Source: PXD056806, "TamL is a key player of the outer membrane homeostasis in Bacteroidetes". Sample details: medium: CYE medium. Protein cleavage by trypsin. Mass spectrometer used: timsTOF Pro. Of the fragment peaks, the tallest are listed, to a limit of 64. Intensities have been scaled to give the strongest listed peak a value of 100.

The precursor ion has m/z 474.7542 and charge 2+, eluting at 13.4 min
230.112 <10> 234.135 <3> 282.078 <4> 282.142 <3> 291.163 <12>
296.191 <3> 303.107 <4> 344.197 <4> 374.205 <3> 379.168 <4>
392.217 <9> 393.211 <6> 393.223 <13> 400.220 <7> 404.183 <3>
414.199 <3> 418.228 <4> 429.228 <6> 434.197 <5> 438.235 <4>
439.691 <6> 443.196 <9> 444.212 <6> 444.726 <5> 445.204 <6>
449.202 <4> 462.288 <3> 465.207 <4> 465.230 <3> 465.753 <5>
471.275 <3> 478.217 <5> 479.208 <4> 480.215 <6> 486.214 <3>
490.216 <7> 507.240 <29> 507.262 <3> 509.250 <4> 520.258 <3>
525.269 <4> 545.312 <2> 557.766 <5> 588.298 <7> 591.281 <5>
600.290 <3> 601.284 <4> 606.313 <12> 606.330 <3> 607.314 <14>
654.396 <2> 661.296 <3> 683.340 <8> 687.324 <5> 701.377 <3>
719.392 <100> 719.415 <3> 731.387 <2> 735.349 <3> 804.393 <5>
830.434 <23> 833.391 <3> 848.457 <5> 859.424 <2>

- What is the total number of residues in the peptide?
  Residues: 9.

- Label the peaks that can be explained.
  719.392 [y7] | 507.240 [y5] | 830.434 [y8-NH3] | 606.313 [y6] | 291.163 [y3] | 230.112 [b2] | 392.217 [y4] | 588.298 [y6-H2O] | 490.216 [y5-NH3] | 465.753 [precursor-H2O++] | 374.205 [y4-H2O] | 701.377 [y7-H2O]

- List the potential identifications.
  TQLVDTGSK, 99%

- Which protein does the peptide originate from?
  VWFA domain-containing protein (SAMN05444388_10998, A0A1M5S2Z8), residues 231 to 239; it is shared, with other genes numbering 1.

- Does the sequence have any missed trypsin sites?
  No, none.